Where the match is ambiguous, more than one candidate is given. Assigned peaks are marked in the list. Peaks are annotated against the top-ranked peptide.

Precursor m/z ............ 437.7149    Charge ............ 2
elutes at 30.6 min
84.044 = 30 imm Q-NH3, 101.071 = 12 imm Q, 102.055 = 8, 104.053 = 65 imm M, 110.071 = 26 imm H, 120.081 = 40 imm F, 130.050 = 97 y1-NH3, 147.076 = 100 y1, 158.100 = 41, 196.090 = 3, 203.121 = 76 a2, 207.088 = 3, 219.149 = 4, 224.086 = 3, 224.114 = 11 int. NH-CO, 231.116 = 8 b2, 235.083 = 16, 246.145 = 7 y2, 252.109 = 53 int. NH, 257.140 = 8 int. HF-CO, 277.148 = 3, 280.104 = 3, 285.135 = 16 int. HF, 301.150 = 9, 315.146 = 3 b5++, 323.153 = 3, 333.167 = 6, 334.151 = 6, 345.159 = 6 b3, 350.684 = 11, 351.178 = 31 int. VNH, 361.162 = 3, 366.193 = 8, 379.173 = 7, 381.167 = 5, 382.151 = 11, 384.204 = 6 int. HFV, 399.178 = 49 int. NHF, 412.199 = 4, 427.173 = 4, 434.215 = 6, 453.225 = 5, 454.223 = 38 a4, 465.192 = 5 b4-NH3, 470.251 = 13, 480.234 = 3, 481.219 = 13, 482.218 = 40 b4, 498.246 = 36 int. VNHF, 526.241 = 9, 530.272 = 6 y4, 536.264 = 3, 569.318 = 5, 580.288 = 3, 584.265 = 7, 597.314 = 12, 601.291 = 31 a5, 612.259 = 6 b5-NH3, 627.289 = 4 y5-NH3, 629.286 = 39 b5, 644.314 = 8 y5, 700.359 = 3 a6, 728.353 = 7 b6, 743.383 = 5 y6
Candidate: MVNHFVQ, probability 98%
Modified residues: none | Molecular formula: C39H59N11O10S | Theoretical neutral mass: 873.4167 Da | Explained intensity: 78% | Bonds covered: 6 of 6 | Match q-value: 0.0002 | Observed mass: 873.415 Da | Specificity: one end was not made by the enzyme

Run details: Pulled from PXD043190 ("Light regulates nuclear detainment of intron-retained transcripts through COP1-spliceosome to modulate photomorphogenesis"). The sample was prepared from Arabidopsis thaliana. Conditions of this sample: genotype: DCS2 overexpression (YFP tag); treatment: immunoprecipitation bait DCS2 (YFP tag). The digesting enzyme was trypsin. Which instrument and fragmentation? Orbitrap Fusion and HCD.